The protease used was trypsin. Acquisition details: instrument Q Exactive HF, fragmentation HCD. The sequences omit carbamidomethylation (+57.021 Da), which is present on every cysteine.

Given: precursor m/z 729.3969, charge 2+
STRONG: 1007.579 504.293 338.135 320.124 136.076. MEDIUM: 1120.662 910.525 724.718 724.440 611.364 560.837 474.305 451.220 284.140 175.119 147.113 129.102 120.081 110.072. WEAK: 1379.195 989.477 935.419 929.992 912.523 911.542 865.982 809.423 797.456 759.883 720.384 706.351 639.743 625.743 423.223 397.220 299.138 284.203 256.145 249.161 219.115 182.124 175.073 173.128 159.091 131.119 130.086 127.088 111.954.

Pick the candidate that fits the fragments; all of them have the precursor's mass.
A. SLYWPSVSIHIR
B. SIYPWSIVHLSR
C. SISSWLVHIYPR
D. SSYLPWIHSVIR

SSYLPWIHSVIR, choice D.

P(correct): 0.99
Peak labels: 175.119 is y1, 474.305 is y4, 611.364 is y5, 724.440 is y6, 910.525 is y7, 1007.579 is y8, 504.293 is y8^2+, 1120.662 is y9, 560.837 is y9^2+, 175.073 is b2, 338.135 is b3, 451.220 is b4, 320.124 is b3-18, 423.223 is a4, 256.145 is int PW-28, 284.140 is int PW, 720.384 is int PWIHSV, 110.072 is imm. H, 136.076 is imm. Y, 159.091 is imm. W